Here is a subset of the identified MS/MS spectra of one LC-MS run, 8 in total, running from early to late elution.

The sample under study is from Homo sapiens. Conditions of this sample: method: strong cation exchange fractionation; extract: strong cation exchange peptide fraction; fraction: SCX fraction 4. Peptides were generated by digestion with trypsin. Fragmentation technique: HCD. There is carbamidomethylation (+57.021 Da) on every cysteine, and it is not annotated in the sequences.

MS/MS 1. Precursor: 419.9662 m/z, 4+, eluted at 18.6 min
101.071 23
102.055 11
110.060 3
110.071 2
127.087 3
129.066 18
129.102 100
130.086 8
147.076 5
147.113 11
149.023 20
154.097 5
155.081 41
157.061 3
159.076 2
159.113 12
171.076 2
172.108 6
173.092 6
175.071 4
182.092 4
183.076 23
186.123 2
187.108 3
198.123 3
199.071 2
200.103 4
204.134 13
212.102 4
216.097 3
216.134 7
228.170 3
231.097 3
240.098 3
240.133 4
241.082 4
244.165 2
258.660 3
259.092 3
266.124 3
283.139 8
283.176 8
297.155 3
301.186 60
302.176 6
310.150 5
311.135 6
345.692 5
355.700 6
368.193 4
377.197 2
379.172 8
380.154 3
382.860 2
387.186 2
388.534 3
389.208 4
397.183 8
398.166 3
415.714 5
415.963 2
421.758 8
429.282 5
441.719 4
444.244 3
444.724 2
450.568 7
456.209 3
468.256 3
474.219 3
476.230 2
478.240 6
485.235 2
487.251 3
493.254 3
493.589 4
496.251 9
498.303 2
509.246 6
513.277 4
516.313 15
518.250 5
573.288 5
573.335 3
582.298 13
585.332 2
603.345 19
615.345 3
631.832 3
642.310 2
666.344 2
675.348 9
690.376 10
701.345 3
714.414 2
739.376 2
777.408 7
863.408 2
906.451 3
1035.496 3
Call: QAGASVKEESSSSKPGK
Posterior probability: 0.99
What each peak is:
- 101.071: a1
- 102.055: Imm-E
- 127.087: PG-CO internal
- 129.066: AG internal
- 129.102: y1-H2O
- 130.086: y1-NH3
- 147.076: SS-CO internal
- 147.113: y1
- 155.081: PG internal
- 157.061: SS-H2O internal
- 159.076: AS internal
- 172.108: a2
- 175.071: SS internal
- 182.092: b2-H2O
- 183.076: b2-NH3
- 186.123: y2-H2O
- 187.108: y2-NH3
- 198.123: SK-H2O internal
- 200.103: b2
- 204.134: y2
- 216.097: GAS internal
- 216.134: SK internal
- 228.170: VK internal
- 231.097: EE-CO internal
- 240.098: b3-NH3
- 241.082: EE-H2O internal
- 258.660: y5²⁺
- 259.092: EE internal
- 283.176: y3-H2O
- 301.186: y3
- 302.176: y6²⁺
- 310.150: b4-H2O
- 311.135: b4-NH3
- 345.692: y7²⁺
- 377.197: b8-H2O²⁺
- 387.186: KEE internal
- 388.534: y11³⁺
- 389.208: y8²⁺
- 397.183: b5-H2O
- 398.166: b5-NH3
- 415.714: precursor-NH3⁴⁺
- 415.963: precursor-NH3⁴⁺ isotope
- 429.282: y4
- 441.719: b9-H2O²⁺
- 444.244: SVKE internal
- 444.724: y9-H2O²⁺
- 450.568: y13³⁺
- 474.219: KEES internal
- 485.235: b10-H2O²⁺
- 493.254: y15³⁺
- 493.589: y15³⁺ isotope
- 496.251: b6-H2O
- 498.303: y5-H2O
- 509.246: y10-H2O²⁺
- 516.313: y5
- 518.250: y10²⁺
- 573.288: y11-H2O²⁺
- 582.298: y11²⁺
- 585.332: y6-H2O
- 603.345: y6
- 631.832: y12²⁺
- 666.344: y13-H2O²⁺
- 675.348: y13²⁺
- 690.376: y7
- 739.376: y15²⁺
- 777.408: y8
- 906.451: y9
- 1035.496: y10

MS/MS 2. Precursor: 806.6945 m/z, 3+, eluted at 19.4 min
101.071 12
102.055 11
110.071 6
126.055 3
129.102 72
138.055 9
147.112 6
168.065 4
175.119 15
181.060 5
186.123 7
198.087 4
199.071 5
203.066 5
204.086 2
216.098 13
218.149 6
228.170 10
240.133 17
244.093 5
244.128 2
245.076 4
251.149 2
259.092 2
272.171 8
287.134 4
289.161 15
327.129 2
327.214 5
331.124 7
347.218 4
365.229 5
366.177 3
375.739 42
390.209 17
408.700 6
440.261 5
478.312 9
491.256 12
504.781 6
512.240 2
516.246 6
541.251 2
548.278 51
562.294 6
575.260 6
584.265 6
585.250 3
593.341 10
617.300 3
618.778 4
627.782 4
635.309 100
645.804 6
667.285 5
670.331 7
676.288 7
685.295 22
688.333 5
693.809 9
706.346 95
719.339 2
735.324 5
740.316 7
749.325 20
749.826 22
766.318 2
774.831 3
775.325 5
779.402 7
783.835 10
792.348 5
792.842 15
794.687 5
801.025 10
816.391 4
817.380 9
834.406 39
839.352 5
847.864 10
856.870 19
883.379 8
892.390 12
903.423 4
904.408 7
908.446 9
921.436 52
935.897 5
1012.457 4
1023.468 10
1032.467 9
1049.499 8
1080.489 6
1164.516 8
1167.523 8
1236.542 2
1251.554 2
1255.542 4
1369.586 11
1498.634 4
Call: VKHLDGEEDGSSDQSQASGTTGGR
Posterior probability: 0.98
What each peak is:
- 101.071: Imm-Q
- 102.055: Imm-E
- 110.071: Imm-H
- 175.119: y1
- 198.087: QS-H2O internal
- 203.066: SD internal
- 216.098: QS internal
- 228.170: b2
- 244.093: DQ internal
- 245.076: ED internal
- 251.149: HL internal
- 259.092: EE internal
- 287.134: SQA internal
- 289.161: y3
- 331.124: SDQ internal
- 347.218: b3-H2O
- 365.229: b3
- 366.177: HLD internal
- 390.209: y4
- 408.700: y9-H2O²⁺
- 478.312: b4
- 491.256: y5
- 512.240: b9²⁺
- 516.246: y11-H2O²⁺
- 548.278: y6
- 575.260: b11-H2O²⁺
- 584.265: b11²⁺
- 593.341: b5
- 617.300: y7-H2O
- 618.778: b12-H2O²⁺
- 627.782: b12²⁺
- 635.309: y7
- 676.288: b13-H2O²⁺
- 685.295: b13²⁺
- 688.333: y8-H2O
- 706.346: y8
- 740.316: b14-H2O²⁺
- 749.325: b14²⁺
- 749.826: b14²⁺ isotope
- 779.402: b7
- 783.835: b15-H2O²⁺
- 792.842: b15²⁺
- 801.025: precursor-NH3³⁺
- 816.391: y9-H2O
- 817.380: y9-NH3
- 834.406: y9
- 847.864: b16-H2O²⁺
- 856.870: b16²⁺
- 883.379: b17-H2O²⁺
- 892.390: b17²⁺
- 903.423: y10-H2O
- 904.408: y10-NH3
- 908.446: b8
- 921.436: y10
- 935.897: b18²⁺
- 1023.468: b9
- 1032.467: y11-NH3
- 1049.499: y11
- 1080.489: b10
- 1164.516: y12
- 1167.523: b11
- 1236.542: b12-H2O
- 1251.554: y13
- 1369.586: b13

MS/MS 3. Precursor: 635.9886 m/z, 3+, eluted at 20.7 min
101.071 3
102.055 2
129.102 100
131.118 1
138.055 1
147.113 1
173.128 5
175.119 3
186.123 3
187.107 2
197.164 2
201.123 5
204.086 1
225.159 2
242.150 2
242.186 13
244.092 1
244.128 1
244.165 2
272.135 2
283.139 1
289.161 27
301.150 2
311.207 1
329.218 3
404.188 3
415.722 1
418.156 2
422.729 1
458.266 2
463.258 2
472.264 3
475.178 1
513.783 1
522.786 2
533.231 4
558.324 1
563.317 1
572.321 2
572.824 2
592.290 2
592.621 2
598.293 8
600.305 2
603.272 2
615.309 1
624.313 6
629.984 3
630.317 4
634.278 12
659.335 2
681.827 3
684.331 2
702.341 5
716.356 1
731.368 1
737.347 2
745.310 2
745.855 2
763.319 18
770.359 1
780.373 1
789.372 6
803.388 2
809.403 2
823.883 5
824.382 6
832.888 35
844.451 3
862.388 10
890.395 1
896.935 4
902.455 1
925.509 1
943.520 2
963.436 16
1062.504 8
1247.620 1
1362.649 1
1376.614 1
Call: IKSSQDGKVTVETEDNR
Posterior probability: 0.99
What each peak is:
- 101.071: Imm-Q
- 102.055: Imm-E
- 173.128: VT-CO internal
- 175.119: y1
- 186.123: GK internal
- 201.123: VT internal
- 225.159: b2-NH3
- 242.186: b2
- 244.092: QD internal
- 272.135: y2-NH3
- 289.161: y2
- 301.150: DGK internal
- 311.207: b3-H2O
- 329.218: b3
- 404.188: y3
- 418.156: SSQD internal
- 422.729: b8²⁺
- 463.258: b9-H2O²⁺
- 472.264: b9²⁺
- 513.783: b10-H2O²⁺
- 522.786: b10²⁺
- 533.231: y4
- 563.317: b11-H2O²⁺
- 572.321: b11²⁺
- 572.824: b11²⁺ isotope
- 598.293: y16³⁺
- 615.309: y11-H2O²⁺
- 624.313: y11²⁺
- 629.984: precursor-H2O³⁺
- 630.317: precursor-NH3³⁺
- 634.278: y5
- 659.335: b6
- 681.827: y12²⁺
- 716.356: b7
- 737.347: y13-NH3²⁺
- 745.310: y6-H2O
- 745.855: y13²⁺
- 763.319: y6
- 780.373: y14-H2O²⁺
- 789.372: y14²⁺
- 809.403: b15²⁺
- 823.883: y15-H2O²⁺
- 824.382: y15-NH3²⁺
- 832.888: y15²⁺
- 844.451: b8
- 862.388: y7
- 896.935: y16²⁺
- 925.509: b9-H2O
- 943.520: b9
- 963.436: y8
- 1062.504: y9
- 1247.620: y11
- 1362.649: y12

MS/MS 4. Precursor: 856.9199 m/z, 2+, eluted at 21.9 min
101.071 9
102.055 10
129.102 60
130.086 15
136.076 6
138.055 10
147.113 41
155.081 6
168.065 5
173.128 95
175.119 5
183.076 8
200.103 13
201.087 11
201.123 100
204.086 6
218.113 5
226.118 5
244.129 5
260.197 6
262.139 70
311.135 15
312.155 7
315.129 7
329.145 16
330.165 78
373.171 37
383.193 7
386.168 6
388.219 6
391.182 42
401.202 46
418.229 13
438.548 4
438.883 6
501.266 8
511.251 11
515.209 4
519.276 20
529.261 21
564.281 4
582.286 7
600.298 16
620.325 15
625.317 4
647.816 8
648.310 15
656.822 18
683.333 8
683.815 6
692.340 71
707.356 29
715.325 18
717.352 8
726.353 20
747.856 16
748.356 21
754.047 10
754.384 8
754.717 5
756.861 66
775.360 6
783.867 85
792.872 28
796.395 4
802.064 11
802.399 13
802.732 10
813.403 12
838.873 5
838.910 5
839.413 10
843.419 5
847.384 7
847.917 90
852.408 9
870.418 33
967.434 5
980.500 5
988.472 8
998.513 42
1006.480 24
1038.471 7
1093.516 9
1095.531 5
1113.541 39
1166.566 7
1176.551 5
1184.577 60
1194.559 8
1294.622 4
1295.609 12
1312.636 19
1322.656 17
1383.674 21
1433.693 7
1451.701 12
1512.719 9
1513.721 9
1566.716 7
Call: SLEAQADKYSTKEDK
Posterior probability: 0.99
What each peak is:
- 101.071: Imm-Q
- 102.055: Imm-E
- 129.102: y1-H2O
- 130.086: y1-NH3
- 136.076: Imm-Y
- 147.113: y1
- 173.128: a2
- 183.076: EA-H2O internal
- 200.103: AQ internal
- 201.087: EA internal
- 201.123: b2
- 244.129: y2-H2O
- 262.139: y2
- 311.135: EAQ-H2O internal
- 312.155: b3-H2O
- 315.129: QAD internal
- 329.145: EAQ internal
- 330.165: b3
- 373.171: y3-H2O
- 383.193: b4-H2O
- 386.168: AQAD internal
- 391.182: y3
- 401.202: b4
- 501.266: y4-H2O
- 511.251: b5-H2O
- 519.276: y4
- 529.261: b5
- 582.286: b6-H2O
- 600.298: b6
- 620.325: y5
- 647.816: y11-H2O²⁺
- 648.310: y11-NH3²⁺
- 656.822: y11²⁺
- 683.333: y12-H2O²⁺
- 692.340: y12²⁺
- 707.356: y6
- 715.325: b7
- 717.352: b13-H2O²⁺
- 726.353: b13²⁺
- 747.856: y13-H2O²⁺
- 748.356: y13-H2O²⁺ isotope
- 756.861: y13²⁺
- 775.360: b14-NH3²⁺
- 783.867: b14²⁺
- 813.403: y14²⁺
- 843.419: b8
- 847.917: precursor-H2O²⁺
- 852.408: y7-H2O
- 870.418: y7
- 980.500: y8-H2O
- 988.472: b9-H2O
- 998.513: y8
- 1006.480: b9
- 1093.516: b10
- 1095.531: y9-H2O
- 1113.541: y9
- 1166.566: y10-H2O
- 1176.551: b11-H2O
- 1184.577: y10
- 1194.559: b11
- 1294.622: y11-H2O
- 1295.609: y11-NH3
- 1312.636: y11
- 1322.656: b12
- 1383.674: y12
- 1433.693: b13-H2O
- 1451.701: b13
- 1512.719: y13
- 1513.721: y13 isotope
- 1566.716: b14

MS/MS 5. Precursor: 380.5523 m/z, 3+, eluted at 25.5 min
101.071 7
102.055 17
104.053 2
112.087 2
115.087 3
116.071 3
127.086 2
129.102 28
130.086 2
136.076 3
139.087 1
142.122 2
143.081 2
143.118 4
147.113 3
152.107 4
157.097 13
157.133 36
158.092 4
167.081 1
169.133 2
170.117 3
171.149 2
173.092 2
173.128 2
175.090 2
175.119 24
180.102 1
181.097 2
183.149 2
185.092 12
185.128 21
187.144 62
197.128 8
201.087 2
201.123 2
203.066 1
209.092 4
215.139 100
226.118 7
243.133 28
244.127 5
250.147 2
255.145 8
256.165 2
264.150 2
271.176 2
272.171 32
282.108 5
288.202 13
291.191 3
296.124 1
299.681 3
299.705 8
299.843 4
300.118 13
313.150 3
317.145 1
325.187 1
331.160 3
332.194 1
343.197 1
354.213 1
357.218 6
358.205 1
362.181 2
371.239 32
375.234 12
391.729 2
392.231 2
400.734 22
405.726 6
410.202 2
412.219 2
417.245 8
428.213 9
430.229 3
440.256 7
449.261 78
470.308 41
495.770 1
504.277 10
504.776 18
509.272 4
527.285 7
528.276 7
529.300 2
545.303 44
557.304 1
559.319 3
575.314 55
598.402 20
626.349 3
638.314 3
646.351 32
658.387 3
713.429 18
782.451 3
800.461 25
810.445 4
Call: LEPSDKVVPR
Posterior probability: 0.99
What each peak is:
- 102.055: Imm-E
- 112.087: Imm-R-NH3
- 157.097: PS-CO internal
- 158.092: y1-NH3
- 167.081: PS-H2O internal
- 169.133: VP-CO internal
- 175.119: y1
- 185.092: PS internal
- 197.128: VP internal
- 203.066: SD internal
- 215.139: a2
- 243.133: b2
- 244.127: DK internal
- 255.145: y2-NH3
- 272.171: y2
- 282.108: PSD-H2O internal
- 291.191: y5-NH3²⁺
- 299.705: y5²⁺
- 299.843: y8³⁺
- 300.118: PSD internal
- 313.150: SDK-H2O internal
- 331.160: SDK internal
- 343.197: DKV internal
- 354.213: y3-NH3
- 357.218: y6²⁺
- 371.239: y3
- 391.729: y7-H2O²⁺
- 400.734: y7²⁺
- 428.213: PSDK internal
- 430.229: SDKV internal
- 440.256: y8-H2O²⁺
- 449.261: y8²⁺
- 470.308: y4
- 504.776: y9-H2O²⁺
- 527.285: PSDKV internal
- 598.402: y5
- 626.349: PSDKVV internal
- 713.429: y6
- 782.451: y7-H2O
- 800.461: y7

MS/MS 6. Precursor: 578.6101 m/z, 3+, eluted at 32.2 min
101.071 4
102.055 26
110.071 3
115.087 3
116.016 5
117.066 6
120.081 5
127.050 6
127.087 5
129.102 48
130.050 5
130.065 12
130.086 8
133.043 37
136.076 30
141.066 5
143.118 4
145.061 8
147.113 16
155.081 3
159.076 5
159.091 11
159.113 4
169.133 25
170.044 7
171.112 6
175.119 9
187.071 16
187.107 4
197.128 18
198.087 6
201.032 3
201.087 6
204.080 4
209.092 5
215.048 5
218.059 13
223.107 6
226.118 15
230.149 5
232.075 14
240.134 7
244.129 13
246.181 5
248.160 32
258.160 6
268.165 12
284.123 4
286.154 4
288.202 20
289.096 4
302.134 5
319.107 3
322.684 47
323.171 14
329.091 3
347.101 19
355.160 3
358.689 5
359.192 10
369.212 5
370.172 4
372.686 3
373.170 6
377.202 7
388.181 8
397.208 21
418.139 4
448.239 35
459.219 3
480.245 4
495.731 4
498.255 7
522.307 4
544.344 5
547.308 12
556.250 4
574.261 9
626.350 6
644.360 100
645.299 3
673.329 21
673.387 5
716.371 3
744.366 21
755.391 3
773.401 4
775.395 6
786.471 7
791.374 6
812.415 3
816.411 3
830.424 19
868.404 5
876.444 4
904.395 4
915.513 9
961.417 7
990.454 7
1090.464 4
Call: GSDKWVACGEPVAETK
Posterior probability: 0.99
What each peak is:
- 102.055: Imm-E
- 117.066: a2
- 127.050: b2-H2O
- 129.102: y1-H2O
- 130.086: y1-NH3
- 133.043: Imm-C(cam)
- 143.118: VA-CO internal
- 145.061: b2
- 147.113: y1
- 159.076: GE-CO internal
- 159.091: Imm-W
- 169.133: PV-CO internal
- 171.112: VA internal
- 187.071: GE internal
- 197.128: PV internal
- 201.087: AE internal
- 204.080: AC-CO internal
- 218.059: CG internal
- 230.149: y2-H2O
- 232.075: AC internal
- 244.129: DK internal
- 248.160: y2
- 258.160: WV-CO internal
- 268.165: PVA internal
- 284.123: GEP internal
- 286.154: WV internal
- 289.096: ACG internal
- 302.134: AET internal
- 322.684: y6²⁺
- 329.091: CGE-H2O internal
- 347.101: CGE internal
- 359.192: y3-H2O
- 370.172: b4-H2O
- 372.686: b7²⁺
- 377.202: y3
- 388.181: b4
- 397.208: EPVA internal
- 418.139: ACGE internal
- 448.239: y4
- 495.731: y9²⁺
- 498.255: PVAET internal
- 547.308: y5
- 556.250: b5-H2O
- 574.261: b5
- 626.350: y6-H2O
- 644.360: y6
- 673.329: b6
- 716.371: a7
- 744.366: b7
- 755.391: y7-H2O
- 773.401: y7
- 812.415: y8-H2O
- 830.424: y8
- 904.395: b8
- 961.417: b9
- 990.454: y9
- 1090.464: b10

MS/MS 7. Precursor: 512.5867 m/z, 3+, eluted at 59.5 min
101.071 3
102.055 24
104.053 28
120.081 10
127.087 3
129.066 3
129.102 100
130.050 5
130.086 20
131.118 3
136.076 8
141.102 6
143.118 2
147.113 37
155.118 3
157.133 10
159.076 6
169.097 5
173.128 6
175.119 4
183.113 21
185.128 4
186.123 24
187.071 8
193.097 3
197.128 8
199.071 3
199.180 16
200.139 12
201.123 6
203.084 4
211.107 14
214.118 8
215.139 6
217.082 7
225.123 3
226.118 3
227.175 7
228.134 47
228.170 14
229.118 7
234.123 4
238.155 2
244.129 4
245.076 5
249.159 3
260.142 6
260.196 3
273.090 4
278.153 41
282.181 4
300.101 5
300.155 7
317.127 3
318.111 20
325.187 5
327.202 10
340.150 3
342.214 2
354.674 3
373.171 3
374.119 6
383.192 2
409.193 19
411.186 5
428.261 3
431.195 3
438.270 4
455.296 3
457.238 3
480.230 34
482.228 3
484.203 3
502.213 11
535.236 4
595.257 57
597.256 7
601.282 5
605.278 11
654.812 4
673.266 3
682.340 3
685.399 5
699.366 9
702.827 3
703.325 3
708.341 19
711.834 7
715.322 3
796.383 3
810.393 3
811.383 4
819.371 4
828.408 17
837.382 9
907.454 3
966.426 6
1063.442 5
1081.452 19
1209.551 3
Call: LNVKN[+0.9840]EELDAMMK
Posterior probability: 0.99
What each peak is:
- 102.055: Imm-E
- 104.053: Imm-M
- 129.102: y1-H2O
- 130.086: y1-NH3
- 147.113: y1
- 159.076: DA-CO internal
- 186.123: NV-CO internal
- 187.071: DA internal
- 200.139: a2
- 201.123: LD-CO internal
- 203.084: AM internal
- 211.107: b2-NH3
- 214.118: NV internal
- 217.082: N[+0.9840]E-CO internal
- 228.134: b2
- 228.170: VK internal
- 229.118: LD internal
- 244.129: KN[+0.9840] internal
- 245.076: N[+0.9840]E internal
- 260.142: y2-H2O
- 278.153: y2
- 300.155: LDA internal
- 318.111: DAM internal
- 327.202: b3
- 342.214: NVK internal
- 354.674: y6²⁺
- 374.119: N[+0.9840]EE internal
- 409.193: y3
- 431.195: LDAM internal
- 438.270: b4-NH3
- 455.296: b4
- 457.238: NVKN[+0.9840] internal
- 480.230: y4
- 595.257: y5
- 605.278: y10²⁺
- 654.812: y11²⁺
- 682.340: b6-NH3
- 699.366: b6
- 702.827: y12-H2O²⁺
- 703.325: y12-NH3²⁺
- 708.341: y6
- 711.834: y12²⁺
- 810.393: b7-H2O
- 811.383: b7-NH3
- 819.371: y7-H2O
- 828.408: b7
- 837.382: y7
- 966.426: y8
- 1063.442: y9-H2O
- 1081.452: y9
- 1209.551: y10
Further peaks fit a co-eluting peptide: DVASEVNLTAYKPK (3+), giving b4 373.171, b5 502.213, b6 601.282, b7 715.322

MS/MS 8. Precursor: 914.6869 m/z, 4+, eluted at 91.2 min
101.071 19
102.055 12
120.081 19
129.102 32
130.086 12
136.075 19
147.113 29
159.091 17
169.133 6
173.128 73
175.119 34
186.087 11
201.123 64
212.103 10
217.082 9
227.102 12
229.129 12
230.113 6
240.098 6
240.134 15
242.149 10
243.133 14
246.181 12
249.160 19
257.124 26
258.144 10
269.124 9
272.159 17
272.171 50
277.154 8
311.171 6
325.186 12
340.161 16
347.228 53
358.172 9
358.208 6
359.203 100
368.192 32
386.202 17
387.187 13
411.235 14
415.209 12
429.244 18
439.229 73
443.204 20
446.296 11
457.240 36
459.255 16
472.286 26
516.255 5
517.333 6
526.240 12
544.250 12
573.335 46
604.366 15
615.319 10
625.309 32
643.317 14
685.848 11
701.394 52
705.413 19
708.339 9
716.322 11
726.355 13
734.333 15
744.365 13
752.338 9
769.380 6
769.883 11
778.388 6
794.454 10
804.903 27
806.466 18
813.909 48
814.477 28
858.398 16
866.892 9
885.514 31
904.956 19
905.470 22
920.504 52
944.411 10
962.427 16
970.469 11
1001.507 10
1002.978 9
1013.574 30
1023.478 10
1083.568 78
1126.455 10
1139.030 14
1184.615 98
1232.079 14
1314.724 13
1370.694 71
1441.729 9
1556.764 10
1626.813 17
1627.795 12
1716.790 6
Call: EKEPSYPMPVQETQAPESPGENSEQALQTLSPR selected as M+1
Posterior probability: 0.90
What each peak is:
- 101.071: Imm-Q
- 102.055: a1
- 136.075: Imm-Y
- 175.119: y1
- 240.134: b2-H2O
- 258.144: b2
- 272.171: y2
- 325.186: PVQ internal
- 359.203: y3
- 387.187: b3
- 472.286: y4
- 573.335: y5
- 701.394: y6
- 716.322: b6-H2O
- 734.333: b6
- 804.903: y15-H2O²⁺
- 813.909: y15²⁺
- 814.477: y7
- 858.398: b15²⁺
- 885.514: y8
- 944.411: b8-H2O
- 962.427: b8
- 970.469: y18²⁺
- 1013.574: y9
- 1626.813: y15